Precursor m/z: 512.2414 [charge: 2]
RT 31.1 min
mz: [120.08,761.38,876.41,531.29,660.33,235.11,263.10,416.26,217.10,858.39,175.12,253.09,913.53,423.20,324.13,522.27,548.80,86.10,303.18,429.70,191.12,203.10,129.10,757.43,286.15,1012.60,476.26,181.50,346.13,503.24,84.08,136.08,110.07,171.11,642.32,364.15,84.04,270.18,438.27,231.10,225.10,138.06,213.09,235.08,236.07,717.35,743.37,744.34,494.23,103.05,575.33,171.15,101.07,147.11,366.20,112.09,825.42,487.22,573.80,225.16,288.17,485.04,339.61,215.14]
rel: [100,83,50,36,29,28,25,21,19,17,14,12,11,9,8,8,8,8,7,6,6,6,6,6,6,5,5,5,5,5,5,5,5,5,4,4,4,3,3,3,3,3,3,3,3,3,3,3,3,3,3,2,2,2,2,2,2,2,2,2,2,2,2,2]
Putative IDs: {"FDTEDIQR": 0.99}
Chemical formula: C43H66N12O17
Precursor error: +1.3 ppm
Matched intensity: 71%
Bond coverage: 7 of 7
Source protein: Serine aminopeptidase S33 domain-containing protein (TGME49_286580, S8F5C0)
Residues: 722-729
Stretches of unproven order: none
Annotated peaks:
| m/z | ion |
|---|---|
| 84.04 | imm. E-H2O |
| 86.10 | imm. L/I |
| 101.07 | imm. Q |
| 112.09 | imm. R-NH3 |
| 120.08 | imm. F |
| 175.12 | y1 |
| 203.10 | internal-TE-CO |
| 213.09 | internal-TE-H2O |
| 231.10 | internal-TE |
| 235.11 | a2 |
| 263.10 | b2 |
| 286.15 | y2-NH3 |
| 303.18 | y2 |
| 364.15 | b3 |
| 416.26 | y3 |
| 429.70 | y7-H2O^2 |
| 503.24 | parent-H2O^2 |
| 531.29 | y4 |
| 642.32 | y5-H2O |
| 660.33 | y5 |
| 743.37 | y6-H2O |
| 761.38 | y6 |
| 858.39 | y7-H2O |
| 876.41 | y7 |

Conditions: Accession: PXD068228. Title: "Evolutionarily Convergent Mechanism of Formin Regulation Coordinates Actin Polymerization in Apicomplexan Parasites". Species: Toxoplasma gondii ME49. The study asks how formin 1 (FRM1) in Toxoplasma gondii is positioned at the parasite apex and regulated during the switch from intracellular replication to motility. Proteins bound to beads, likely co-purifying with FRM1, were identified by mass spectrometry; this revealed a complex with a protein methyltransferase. Experimental condition: strain: ME49; extract: in-gel tryptic digest. Digest: trypsin. Acquisition instrument: Orbitrap Eclipse.